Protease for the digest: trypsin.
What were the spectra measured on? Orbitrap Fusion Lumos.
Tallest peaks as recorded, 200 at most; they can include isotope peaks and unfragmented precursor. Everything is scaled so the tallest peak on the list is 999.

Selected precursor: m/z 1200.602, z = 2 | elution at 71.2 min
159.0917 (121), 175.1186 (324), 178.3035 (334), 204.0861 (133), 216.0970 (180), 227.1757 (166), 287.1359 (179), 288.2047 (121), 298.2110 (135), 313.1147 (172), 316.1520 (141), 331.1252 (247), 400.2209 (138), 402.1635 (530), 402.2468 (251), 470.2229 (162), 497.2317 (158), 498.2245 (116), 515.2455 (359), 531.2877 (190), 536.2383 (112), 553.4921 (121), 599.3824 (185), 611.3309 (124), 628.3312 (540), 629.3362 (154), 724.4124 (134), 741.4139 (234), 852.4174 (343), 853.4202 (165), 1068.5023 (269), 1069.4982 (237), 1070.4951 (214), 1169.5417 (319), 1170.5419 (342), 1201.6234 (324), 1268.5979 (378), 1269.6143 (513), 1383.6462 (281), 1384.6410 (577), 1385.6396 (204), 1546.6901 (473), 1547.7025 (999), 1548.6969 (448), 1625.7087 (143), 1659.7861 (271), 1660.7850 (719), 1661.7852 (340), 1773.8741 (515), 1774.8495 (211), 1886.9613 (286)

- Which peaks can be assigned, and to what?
  y1 (175.1186) | y2 (288.2047) | y3 (402.2468) | y4 (531.2877) | y7 (852.4174) | y9 (1068.5023) | y10 (1169.5417) | y11 (1268.5979) | y12 (1383.6462) | y13 (1546.6901) | y14 (1659.7861) | b3 (331.1252) | b4 (402.1635) | b5 (515.2455) | b6 (628.3312) | b7 (741.4139) | b3-H2O (313.1147) | b5-H2O (497.2317) | b5-NH3 (498.2245) | int(SQ) (216.0970) | int(LL) (227.1757) | int(SQA) (287.1359) | int(ALL) (298.2110) | int(DVT) (316.1520) | int(SQAL) (400.2209) | b6 M+1 (629.3362) | y7 M+1 (853.4202) | y9 M+1 (1069.4982) | y9 M+2 (1070.4951) | y10 M+1 (1170.5419)

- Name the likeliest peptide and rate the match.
  - DSQALLLLYDVTSESSFENIR - very high

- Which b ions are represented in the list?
  b3, b4, b5, b6 and b7.

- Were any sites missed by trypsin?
  None present.

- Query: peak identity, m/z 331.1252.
  m/z 331.1252 is due to b3, that is, the first 3 residues (DSQ), charge 1+.